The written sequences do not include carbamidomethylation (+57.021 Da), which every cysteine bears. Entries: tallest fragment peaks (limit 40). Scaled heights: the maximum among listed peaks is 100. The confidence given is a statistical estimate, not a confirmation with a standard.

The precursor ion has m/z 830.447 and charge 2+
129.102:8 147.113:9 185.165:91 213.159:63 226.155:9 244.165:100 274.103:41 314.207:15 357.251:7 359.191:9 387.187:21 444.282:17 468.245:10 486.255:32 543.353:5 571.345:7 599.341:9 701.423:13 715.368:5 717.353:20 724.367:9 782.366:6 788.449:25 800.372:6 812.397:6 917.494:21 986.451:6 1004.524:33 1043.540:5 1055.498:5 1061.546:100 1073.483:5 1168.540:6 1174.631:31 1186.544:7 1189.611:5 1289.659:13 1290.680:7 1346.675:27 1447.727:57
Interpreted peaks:
  147.113 y1 +K
  244.165 y2 +P
  357.251 y3 +I
  444.282 y4 +S
  543.353 y5 +V
  701.423 y7 +GT
  788.449 y8 +S
  917.494 y9 +E
  1004.524 y10 +S
  1061.546 y11 +G
  1174.631 y12 +L
  1289.659 y13 +D
  1346.675 y14 +G
  1447.727 y15 +T
  724.367 y15^2+
  213.159 b2 +VI
  314.207 b3 +T
  486.255 b5 +GD
  599.341 b6 +L
  129.102 y1-H2O
  226.155 y2-H2O
  1043.540 y11-H2O
  715.368 y15-H2O^2+
  468.245 b5-H2O
  185.165 a2
  571.345 a6
  274.103 int TGD
  387.187 int ITGD
Proposed peptide: VITGDLGSESGTVSIPK
Certainty: 95%
Other contenders: none close
Modifications: none
Cleavages seen: 14 of 16
Stretches of unproven order: V1-I2, G11-T12

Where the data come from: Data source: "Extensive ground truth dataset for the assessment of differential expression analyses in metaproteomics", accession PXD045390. Proteolytic enzyme: trypsin. Peptides were fragmented with HCD and the spectra were recorded on Orbitrap Exploris 480.